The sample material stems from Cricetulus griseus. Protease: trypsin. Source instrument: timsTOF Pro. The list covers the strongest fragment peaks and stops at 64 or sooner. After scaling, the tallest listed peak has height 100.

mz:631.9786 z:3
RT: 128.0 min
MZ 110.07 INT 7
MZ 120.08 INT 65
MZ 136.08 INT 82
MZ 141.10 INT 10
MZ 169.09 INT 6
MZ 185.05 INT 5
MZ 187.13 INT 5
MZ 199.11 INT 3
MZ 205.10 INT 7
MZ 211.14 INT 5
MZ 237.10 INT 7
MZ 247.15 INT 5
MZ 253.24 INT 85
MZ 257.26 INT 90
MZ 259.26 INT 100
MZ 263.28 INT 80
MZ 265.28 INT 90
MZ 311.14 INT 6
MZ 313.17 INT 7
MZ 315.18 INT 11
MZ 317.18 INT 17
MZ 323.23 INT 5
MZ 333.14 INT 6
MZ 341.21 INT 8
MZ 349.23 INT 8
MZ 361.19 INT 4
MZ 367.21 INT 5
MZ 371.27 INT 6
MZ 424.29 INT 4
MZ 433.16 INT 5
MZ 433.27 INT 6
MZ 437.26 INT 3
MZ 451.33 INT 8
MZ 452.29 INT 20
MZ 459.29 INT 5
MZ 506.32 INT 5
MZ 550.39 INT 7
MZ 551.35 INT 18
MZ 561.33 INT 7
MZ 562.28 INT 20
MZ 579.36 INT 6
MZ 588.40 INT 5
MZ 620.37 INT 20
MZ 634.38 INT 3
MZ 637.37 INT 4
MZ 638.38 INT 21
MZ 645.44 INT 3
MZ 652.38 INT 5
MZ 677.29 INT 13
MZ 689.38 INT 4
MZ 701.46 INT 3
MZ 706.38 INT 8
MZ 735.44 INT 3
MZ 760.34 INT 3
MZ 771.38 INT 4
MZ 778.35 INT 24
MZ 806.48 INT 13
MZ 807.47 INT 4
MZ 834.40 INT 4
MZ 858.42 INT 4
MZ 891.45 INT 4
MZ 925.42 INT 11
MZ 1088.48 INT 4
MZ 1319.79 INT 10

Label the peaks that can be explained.
562.28 y4; 677.29 y5 +D; 778.35 y6 +T; 925.42 y7 +F; 1088.48 y8 +Y; 452.29 b1 +[TMTpro]-F; 551.35 b2 +V; 638.38 b3 +S; 735.44 b4 +P; 806.48 b5 +A; 760.34 y6-H2O; 620.37 b3-H2O; 424.29 a1; 120.08 immonium F; 136.08 immonium Y

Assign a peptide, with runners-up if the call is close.
* [TMTpro]-FVSPAYFTDC[Carbamidomethyl]NLR: very likely

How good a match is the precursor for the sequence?
Error in ppm: -14.6 (calculated m/z 631.9878).

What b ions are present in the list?
b1, b2, b3, b4 and b5.

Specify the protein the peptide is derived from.
alpha-mannosidase (I79_003606, G3H0F1), residues 47 to 59; number of other genes with the same peptide: 1.

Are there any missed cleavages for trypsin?
None present.